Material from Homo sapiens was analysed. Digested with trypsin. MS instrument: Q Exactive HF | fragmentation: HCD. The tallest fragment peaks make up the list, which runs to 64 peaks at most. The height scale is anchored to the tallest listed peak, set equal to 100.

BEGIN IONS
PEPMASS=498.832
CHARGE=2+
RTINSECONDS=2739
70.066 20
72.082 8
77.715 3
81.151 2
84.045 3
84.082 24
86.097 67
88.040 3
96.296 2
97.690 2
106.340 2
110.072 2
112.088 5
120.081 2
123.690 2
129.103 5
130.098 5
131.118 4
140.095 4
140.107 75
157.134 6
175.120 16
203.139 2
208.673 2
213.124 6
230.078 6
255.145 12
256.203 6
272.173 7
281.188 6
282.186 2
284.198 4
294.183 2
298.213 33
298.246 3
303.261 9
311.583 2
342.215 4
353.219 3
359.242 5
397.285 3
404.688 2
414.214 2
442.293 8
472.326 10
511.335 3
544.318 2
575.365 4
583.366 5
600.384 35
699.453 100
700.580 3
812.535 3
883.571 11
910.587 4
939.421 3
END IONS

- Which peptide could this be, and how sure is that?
  LK(+56.03)VQLK(+56.03)R
Probability: 0.90

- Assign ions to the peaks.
    175.12 y1
  359.24 y2
  472.33 y3
  600.38 y4
  699.45 y5
  883.57 y6
  442.29 y6^2+
  298.21 b2
  397.29 b3
  342.22 y2-NH3
  281.19 b2-NH3
  256.20 internal K(+56.03)V-CO
  284.20 internal K(+56.03)V
  72.08 immonium V
  84.05 immonium Q-NH3
  86.10 immonium L/I
  112.09 immonium R-NH3

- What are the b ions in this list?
  b2 and b3.